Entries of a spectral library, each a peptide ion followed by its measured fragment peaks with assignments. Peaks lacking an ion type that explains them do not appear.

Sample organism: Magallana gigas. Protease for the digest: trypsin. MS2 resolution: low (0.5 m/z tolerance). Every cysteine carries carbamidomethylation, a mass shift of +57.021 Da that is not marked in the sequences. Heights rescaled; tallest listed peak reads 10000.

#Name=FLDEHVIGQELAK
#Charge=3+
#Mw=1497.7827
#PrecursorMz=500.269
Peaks
233.16,1353 a2
261.19,587 b2
562.44,528 y10(2+)
620.01,10000 y11(2+)
642.12,400 b5
643.17,132 b5 M+1
645.35,694 y6
646.37,270 y6 M+1
676.51,1948 y12(2+)
741.33,211 b6
758.33,793 y7
759.43,266 y7 M+1
END
Estimated confidence: almost certain

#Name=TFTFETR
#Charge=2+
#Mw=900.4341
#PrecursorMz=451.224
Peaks
221.17,1465 a2
249.21,1211 b2
405.27,205 y3
442.41,10000 parent-H2O(2+)
552.30,569 y4
553.28,147 y4 M+1
653.40,3738 y5
654.38,838 y5 M+1
END
Estimated confidence: almost certain

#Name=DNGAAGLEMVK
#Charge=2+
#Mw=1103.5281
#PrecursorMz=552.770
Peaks
230.17,342 b2
287.24,357 b3
340.31,448 b4-H2O
358.26,581 b4
412.30,679 b5-NH3
429.30,576 b5
506.23,961 y4
543.54,10000 parent-H2O(2+)
582.32,294 b7-NH3
676.44,2247 y6
677.49,480 y6 M+1
730.46,341 y7-NH3
747.48,2307 y7
748.50,388 y7 M+1
818.55,342 y8
859.49,318 b9
875.54,838 y9
941.43,310 b10-NH3
958.49,413 b10
END
Estimated confidence: almost certain